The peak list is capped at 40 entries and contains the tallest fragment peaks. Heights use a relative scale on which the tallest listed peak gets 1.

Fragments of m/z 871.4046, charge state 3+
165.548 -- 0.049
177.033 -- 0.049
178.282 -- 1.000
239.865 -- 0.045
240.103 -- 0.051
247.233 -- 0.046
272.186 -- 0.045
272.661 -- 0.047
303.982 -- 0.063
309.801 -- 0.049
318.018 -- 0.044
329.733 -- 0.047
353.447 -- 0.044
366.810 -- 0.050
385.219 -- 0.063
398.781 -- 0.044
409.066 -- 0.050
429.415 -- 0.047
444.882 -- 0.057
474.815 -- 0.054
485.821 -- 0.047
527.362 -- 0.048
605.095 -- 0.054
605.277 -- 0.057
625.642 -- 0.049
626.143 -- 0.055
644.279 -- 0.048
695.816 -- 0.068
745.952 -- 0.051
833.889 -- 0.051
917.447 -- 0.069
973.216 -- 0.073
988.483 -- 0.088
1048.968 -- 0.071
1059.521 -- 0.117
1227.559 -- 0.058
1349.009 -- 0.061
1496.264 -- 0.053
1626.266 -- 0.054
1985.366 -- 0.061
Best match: (pyro)-QLEGHQQLAAYYTEESGHASANPK (confidence 0.90)
Protein match: Polyketide synthase PksN (pksN, O31782) | Protein positions: 907-930 | Taxon: Bacillus subtilis | Observed mass: 2611.192 Da | Residues whose order the peaks leave open: Q1-L8, T13-A19, S20-K24
Fragment ions: {"y12-H2O^2": 605.277, "y13^2": 695.816, "b8": 917.447, "b9": 988.483, "b19^2": 1048.968, "b10": 1059.521, "y12": 1227.559}

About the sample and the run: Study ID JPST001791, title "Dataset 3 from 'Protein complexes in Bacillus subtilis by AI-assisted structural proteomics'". Organism(s): Bacillus subtilis subsp. subtilis str. 168. Cells crosslinked in suspension with DSSO, lysed; soluble proteome fractionated by protein SEC into pools; tryptic digestion; crosslinked peptides enriched by SCX and separated by peptide SEC; Orbitrap Fusion Lumos or Q Exactive HF LC-MS/MS. Sample conditions: strain: 168; material: cells, soluble proteome; treatment: in-cell crosslinking with DSSO; extract: crosslinked peptides enriched by cation exchange and size exclusion chromatography. Enzyme: trypsin. Which instrument? Orbitrap Fusion Lumos.